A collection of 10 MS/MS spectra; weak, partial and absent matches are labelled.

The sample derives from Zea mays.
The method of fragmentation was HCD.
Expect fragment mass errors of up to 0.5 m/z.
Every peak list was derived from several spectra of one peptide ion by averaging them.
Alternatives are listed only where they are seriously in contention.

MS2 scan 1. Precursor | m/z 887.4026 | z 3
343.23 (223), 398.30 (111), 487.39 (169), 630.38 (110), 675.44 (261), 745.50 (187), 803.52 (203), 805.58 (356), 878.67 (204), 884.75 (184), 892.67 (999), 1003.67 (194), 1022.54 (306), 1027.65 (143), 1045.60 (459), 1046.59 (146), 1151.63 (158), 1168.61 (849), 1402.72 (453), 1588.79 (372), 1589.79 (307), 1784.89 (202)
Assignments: 805.58 y7, 1168.61 y10 +FES, 1402.72 y12 +SF, 1588.79 y14 +DA, 1784.89 y16 +PV, 487.39 b9++, 1003.67 y9-H2O, 1151.63 y10-NH3, 745.50 b7-NH3, 884.75 b16++ or y16-NH3++, 892.67 y8 or y16++, 1589.79 y14 isotope
Proposed peptides: {"ISVC(+57.02)STNNPVDASFFESFEASHSK": "strong"}
Calculated mass: 2659.1860 Da
Intensity explained: 67%

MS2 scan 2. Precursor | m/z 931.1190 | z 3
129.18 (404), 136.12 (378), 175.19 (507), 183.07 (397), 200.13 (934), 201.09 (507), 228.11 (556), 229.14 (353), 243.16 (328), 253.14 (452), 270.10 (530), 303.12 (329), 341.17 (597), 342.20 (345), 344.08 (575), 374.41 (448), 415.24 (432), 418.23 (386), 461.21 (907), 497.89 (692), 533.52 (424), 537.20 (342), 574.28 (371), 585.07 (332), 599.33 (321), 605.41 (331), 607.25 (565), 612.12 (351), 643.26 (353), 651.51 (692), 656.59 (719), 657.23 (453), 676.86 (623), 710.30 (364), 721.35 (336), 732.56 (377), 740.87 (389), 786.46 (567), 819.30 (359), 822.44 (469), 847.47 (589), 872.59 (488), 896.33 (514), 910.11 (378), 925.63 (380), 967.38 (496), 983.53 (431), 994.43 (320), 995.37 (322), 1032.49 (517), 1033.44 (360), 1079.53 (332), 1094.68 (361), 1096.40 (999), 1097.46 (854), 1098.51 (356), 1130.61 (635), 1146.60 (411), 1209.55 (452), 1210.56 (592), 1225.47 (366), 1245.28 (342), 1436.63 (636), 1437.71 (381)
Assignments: 175.19 y1 +R, 303.12 y2 +Q, 461.21 y4 +SA, 574.28 y5 +L, 721.35 y6 +M(+15.99), 822.44 y7 +T, 1097.46 y9 +C(+57.02)N(+0.98), 270.10 b2 +IR, 847.47 b8, 497.89 b9++ +M(+15.99), 1209.55 b21++, 1245.28 b22++ +A, 1098.51 y9 isotope
Proposed peptides: {"IRPGINPVM(+15.99)IDELTEC(+57.02)N(+0.98)TM(+15.99)LSAQR": "strong"}
Calculated mass: 2790.3350 Da
Intensity explained: 22%

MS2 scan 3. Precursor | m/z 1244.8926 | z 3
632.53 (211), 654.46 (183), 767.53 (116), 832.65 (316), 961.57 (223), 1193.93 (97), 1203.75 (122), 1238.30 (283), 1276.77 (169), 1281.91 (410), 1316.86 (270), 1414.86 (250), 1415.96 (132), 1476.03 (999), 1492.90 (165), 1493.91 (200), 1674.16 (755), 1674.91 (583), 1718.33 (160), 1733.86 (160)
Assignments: 632.53 y5, 832.65 y7 +SL, 961.57 y8 +E, 1276.77 y10 +EW, 1238.30 y22++, 1281.91 y23++ +S, 1476.03 y27++, 1674.16 y31++, 654.46 b7, 1193.93 y21-H2O++ or y21-NH3++
Proposed peptides: {"GELSPVAETEASSAASESEGEDGEHEWESLDTLRK": "strong"}
Calculated mass: 3731.6558 Da
Intensity explained: 63%

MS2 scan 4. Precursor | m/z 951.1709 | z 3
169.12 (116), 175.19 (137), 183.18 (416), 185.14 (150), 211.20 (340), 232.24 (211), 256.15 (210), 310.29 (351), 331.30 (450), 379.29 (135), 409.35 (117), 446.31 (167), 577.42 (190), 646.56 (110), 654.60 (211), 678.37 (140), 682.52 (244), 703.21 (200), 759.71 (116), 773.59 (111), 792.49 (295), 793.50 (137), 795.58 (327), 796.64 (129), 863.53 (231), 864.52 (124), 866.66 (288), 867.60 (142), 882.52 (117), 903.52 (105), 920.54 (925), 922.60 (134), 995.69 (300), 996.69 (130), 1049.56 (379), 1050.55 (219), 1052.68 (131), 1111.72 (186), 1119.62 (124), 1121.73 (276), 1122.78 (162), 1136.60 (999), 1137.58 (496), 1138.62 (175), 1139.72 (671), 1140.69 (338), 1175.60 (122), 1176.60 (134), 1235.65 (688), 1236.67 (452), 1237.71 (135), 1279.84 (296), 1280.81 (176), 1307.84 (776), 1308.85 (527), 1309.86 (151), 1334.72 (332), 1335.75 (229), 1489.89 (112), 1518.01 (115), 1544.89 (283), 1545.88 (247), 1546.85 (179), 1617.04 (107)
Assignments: 175.19 y1 +R, 232.24 y2 +G, 331.30 y3 +V, 446.31 y4 +D, 577.42 y5 +M, 678.37 y6 +T, 792.49 y7 +N, 863.53 y8 +A, 920.54 y9 +G, 1049.56 y10 +E, 1136.60 y11 +S, 1235.65 y12 +V, 1334.72 y13 +V, 1544.89 y15 +PI, 682.52 b6, 795.58 b7 +L, 866.66 b8 +A, 995.69 b9 +E, 1052.68 b10 +G, 1139.72 b11 +S, 1307.84 b13 +PA, 703.21 b14++ +P, 1518.01 b15 +I, 759.71 b15++, 1617.04 b16 +V, 903.52 y9-NH3, 1119.62 y11-NH3, 1121.73 b11-H2O, 1111.72 a11, 1279.84 a13, 654.60 b13++ or a6, 793.50 y7 isotope, 796.64 b7 isotope, 864.52 y8 isotope, 867.60 b8 isotope, 996.69 b9 isotope, 1050.55 y10 isotope, 1122.78 b11-H2O isotope, 1137.58 y11 isotope, 1140.69 b11 isotope, 1236.67 y12 isotope, 1308.85 b13 isotope, 1335.75 y13 isotope, 1545.88 y15 isotope
Proposed peptides: {"IIRDAILAEGSPAPIVVSEGANTMDVGR": "very strong"}
Calculated mass: 2850.4909 Da
Intensity explained: 79%

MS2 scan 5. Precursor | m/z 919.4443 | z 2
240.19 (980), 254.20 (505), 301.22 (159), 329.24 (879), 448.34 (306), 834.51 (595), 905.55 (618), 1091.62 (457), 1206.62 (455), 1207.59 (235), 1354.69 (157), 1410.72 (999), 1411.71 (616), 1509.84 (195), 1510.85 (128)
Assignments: 448.34 y4, 834.51 y8, 905.55 y9 +A, 1091.62 y11 +AD, 1206.62 y12 +D, 1410.72 y14 +GF, 1509.84 y15 +V, 329.24 b4, 240.19 b3-H2O, 301.22 a4, 1207.59 y12 isotope, 1411.71 y14 isotope, 1510.85 y15 isotope
Proposed peptides: {"GTVAVGFDADAN(+0.98)GDVTTVK": "strong"}
Calculated mass: 1836.8741 Da
Intensity explained: 91%

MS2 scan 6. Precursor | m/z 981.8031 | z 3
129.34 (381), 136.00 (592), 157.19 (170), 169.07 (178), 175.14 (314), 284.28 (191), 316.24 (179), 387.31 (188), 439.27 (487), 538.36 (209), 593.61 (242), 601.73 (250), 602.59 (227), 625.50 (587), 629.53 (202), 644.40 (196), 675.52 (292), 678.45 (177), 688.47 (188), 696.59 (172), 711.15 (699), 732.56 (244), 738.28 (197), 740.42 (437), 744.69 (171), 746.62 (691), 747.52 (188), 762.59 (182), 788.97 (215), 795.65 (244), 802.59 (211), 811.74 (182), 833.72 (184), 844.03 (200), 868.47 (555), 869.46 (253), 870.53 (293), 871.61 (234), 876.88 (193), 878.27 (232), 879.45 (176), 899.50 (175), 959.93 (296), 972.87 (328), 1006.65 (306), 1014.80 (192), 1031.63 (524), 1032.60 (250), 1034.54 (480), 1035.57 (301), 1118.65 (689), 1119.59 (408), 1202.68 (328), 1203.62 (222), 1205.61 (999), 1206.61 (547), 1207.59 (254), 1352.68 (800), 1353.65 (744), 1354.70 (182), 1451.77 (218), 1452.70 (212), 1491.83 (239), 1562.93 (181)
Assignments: 175.14 y1 +R, 439.27 y3 +TY, 538.36 y4 +V, 625.50 y5 +S, 740.42 y6 +D, 1119.59 y9 +SYQ(+0.98), 1206.61 y10 +S, 1353.65 y11 +F, 1452.70 y12 +V, 762.59 y13++ +A, 644.40 b6, 1034.54 b9 +LNY, 1202.68 b11 +PA, 675.52 b12++ +F, 711.15 b13++ +A, 1491.83 b14 +A, 746.62 b14++, 157.19 y1-H2O, 788.97 y14-H2O++, 136.00 Y immonium, 1035.57 b9 isotope, 1207.59 y10 isotope, 1354.70 y11 isotope
Proposed peptides: {"FARPGDLNYPAFAAVFSSYQ(+0.98)DSVTYR": "very strong"}
Calculated mass: 2942.3875 Da
Intensity explained: 43%

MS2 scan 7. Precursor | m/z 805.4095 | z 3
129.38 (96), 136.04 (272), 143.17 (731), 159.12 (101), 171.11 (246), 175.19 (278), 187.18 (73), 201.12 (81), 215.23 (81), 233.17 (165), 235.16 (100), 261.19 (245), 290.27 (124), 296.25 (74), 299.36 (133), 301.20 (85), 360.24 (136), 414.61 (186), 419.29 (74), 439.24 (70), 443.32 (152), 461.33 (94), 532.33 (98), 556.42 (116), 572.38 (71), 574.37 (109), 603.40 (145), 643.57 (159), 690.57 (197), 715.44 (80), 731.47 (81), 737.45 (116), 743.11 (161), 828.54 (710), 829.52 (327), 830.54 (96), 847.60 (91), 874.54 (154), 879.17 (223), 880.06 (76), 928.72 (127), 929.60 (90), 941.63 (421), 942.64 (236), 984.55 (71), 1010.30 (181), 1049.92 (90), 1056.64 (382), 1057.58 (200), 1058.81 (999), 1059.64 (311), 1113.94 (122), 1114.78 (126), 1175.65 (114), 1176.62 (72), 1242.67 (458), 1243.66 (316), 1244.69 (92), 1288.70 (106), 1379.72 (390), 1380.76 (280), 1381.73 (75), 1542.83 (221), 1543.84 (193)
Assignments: 175.19 y1 +R, 290.27 y2 +D, 419.29 y3 +E, 532.33 y4 +L, 603.40 y5 +A, 731.47 y6 +Q, 828.54 y7 +P, 941.63 y8 +L, 1056.64 y9 +D, 1242.67 y10 +W, 1379.72 y11 +H, 690.57 y11++, 1542.83 y12 +Y, 879.17 y14++ +TL, 928.72 y15++ +V, 1010.30 y16++ +Y, 1058.81 y17++ +P, 171.11 b2 +GI, 299.36 b3 +Q, 737.45 b12++, 143.17 a2, 136.04 Y immonium, 159.12 W immonium, 829.52 y7 isotope, 942.64 y8 isotope, 1057.58 y9 isotope, 1243.66 y10 isotope, 1380.76 y11 isotope, 1543.84 y12 isotope
Proposed peptides: {"GIQPYVTLYHWDLPQALEDR": "very strong"}
Calculated mass: 2413.2066 Da
Intensity explained: 67%

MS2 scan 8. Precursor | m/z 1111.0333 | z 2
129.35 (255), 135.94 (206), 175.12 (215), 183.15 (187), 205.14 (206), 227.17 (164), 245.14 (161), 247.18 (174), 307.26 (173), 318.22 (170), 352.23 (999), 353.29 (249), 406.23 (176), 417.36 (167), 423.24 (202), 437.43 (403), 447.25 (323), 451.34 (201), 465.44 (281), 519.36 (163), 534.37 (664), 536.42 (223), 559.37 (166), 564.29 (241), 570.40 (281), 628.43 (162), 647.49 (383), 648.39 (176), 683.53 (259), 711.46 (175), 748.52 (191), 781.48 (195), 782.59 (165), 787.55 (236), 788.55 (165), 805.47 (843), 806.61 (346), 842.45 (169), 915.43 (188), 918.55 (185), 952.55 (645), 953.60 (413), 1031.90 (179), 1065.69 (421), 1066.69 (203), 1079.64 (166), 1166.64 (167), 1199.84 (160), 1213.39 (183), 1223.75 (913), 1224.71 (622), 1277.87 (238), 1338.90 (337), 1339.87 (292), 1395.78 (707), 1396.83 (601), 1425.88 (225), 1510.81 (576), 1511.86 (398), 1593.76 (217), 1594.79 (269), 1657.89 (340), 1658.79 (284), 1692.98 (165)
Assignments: 175.12 y1 +R, 447.25 y4 +GNT, 534.37 y5 +S, 647.49 y6 +L, 748.52 y7 +T, 805.47 y8 +G, 952.55 y9 +F, 1065.69 y10 +L, 1166.64 y11 +T, 1223.75 y12 +G, 1338.90 y13 +N(+0.98), 1395.78 y14 +G, 1510.81 y15 +D, 1657.89 y16 +M(+15.99), 205.14 b2 +FG, 352.23 b3 +F, 465.44 b4 +I, 564.29 b5 +V, 711.46 b6 +M(+15.99), 787.55 y8-H2O, 437.43 a4, 536.42 a5, 683.53 a6, 353.29 b3 isotope, 648.39 y6 isotope, 806.61 y8 isotope, 953.60 y9 isotope, 1066.69 y10 isotope, 1224.71 y12 isotope, 1339.87 y13 isotope, 1396.83 y14 isotope, 1511.86 y15 isotope, 1658.79 y16 isotope
Proposed peptides: {"FGFIVM(+15.99)DGN(+0.98)GTLFGTLSGNTR": "very strong"}
Calculated mass: 2220.0521 Da
Intensity explained: 69%

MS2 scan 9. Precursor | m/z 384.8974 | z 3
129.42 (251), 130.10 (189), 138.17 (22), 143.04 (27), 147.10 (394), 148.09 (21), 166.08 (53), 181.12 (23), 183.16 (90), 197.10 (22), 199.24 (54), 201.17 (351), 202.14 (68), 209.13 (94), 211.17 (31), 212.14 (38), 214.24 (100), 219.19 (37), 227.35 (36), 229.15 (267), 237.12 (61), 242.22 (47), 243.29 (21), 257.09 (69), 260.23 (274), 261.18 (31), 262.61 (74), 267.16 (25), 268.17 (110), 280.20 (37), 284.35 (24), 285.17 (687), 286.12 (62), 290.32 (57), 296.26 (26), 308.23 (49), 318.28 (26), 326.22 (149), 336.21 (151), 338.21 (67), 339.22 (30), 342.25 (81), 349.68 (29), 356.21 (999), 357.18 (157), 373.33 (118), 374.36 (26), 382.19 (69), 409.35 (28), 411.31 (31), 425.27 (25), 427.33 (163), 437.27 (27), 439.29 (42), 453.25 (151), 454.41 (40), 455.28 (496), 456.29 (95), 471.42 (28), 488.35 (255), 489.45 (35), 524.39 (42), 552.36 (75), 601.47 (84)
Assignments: 147.10 y1 +K, 260.23 y2 +L, 373.33 y3 +L, 488.35 y4 +D, 601.47 y5 +L, 336.21 y9+++, 285.17 b2 +FH, 356.21 b3 +A, 455.28 b4 +V, 552.36 b5 +P, 130.10 y1-NH3, 242.22 y2-H2O, 267.16 b2-H2O, 338.21 b3-H2O, 437.27 b4-H2O, 427.33 a4, 357.18 b3 isotope, 374.36 y3 isotope, 456.29 b4 isotope, 489.45 y4 isotope
Proposed peptides: {"FHAVPLDLLK": "very strong"}
Calculated mass: 1151.6703 Da
Intensity explained: 59%

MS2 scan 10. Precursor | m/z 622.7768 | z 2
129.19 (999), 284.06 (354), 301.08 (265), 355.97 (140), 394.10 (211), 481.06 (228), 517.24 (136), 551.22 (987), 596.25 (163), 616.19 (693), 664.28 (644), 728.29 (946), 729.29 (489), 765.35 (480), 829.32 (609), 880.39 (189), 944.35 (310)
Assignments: 728.29 y6, 829.32 y7 +T, 517.24 b5, 129.19 y1-H2O, 284.06 b3-H2O, 729.29 y6 isotope
Proposed peptides: {"GDENTIAM(+15.99)SYK": "weak"}